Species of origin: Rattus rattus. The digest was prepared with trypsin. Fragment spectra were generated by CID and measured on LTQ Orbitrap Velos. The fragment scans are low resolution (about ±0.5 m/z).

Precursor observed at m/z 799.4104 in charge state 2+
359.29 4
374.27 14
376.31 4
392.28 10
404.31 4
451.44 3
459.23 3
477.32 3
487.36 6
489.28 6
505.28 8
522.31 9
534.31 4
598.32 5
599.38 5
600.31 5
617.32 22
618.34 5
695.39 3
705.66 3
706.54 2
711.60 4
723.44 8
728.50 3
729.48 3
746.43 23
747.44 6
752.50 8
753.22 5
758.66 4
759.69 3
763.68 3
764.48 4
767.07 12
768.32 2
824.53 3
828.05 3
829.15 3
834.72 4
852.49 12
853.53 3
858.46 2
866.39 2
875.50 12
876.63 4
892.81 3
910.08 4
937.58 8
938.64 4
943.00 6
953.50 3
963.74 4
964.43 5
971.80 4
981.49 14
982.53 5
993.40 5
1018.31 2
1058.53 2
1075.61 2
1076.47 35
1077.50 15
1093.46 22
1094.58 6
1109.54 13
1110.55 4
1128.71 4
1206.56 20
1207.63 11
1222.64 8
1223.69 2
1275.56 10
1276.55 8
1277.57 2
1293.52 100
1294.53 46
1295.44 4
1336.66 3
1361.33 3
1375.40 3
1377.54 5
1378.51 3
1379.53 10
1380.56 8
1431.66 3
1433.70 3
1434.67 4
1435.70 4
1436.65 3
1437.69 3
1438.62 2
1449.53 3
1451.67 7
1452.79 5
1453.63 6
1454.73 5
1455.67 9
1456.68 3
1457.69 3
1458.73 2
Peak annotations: 376.31 [y3], 392.28 [b1], 477.32 [a2], 487.36 [b2-H2O], 489.28 [y4], 505.28 [b2], 599.38 [y5-H2O], 617.32 [y5], 618.34 [y5 isotope], 695.39 [a3], 723.44 [b3], 746.43 [y6], 747.44 [y6 isotope], 824.53 [a4], 852.49 [b4], 853.53 [b4 isotope], 875.50 [y7], 876.63 [y7 isotope], 953.50 [a5], 981.49 [b5], 982.53 [b5 isotope], 1076.47 [y8-NH3], 1077.50 [y8-NH3 isotope], 1093.46 [y8], 1094.58 [y8 isotope], 1109.54 [b6], 1110.55 [b6 isotope], 1206.56 [y9], 1207.63 [y9 isotope], 1222.64 [b7], 1223.69 [b7 isotope], 1336.66 [b8]
Peptide candidates:
* [iTRAQ8plex]-SIW[Dioxidation]EEQINSR (good, 90%)
Modifications: an iTRAQ 8-plex tag on the N-terminus and dioxidation on W3 | Formula: C61[13C]7H108N19[15N]O24 | Calculated mass: 1596.8051 Da | Precursor error: +0.7 ppm | Bonds covered: 8 of 9 | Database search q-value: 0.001 | Protein: DnaJ homolog subfamily C member 10 (Dnajc10, Q498R3) | Measured neutral mass: 1596.806 Da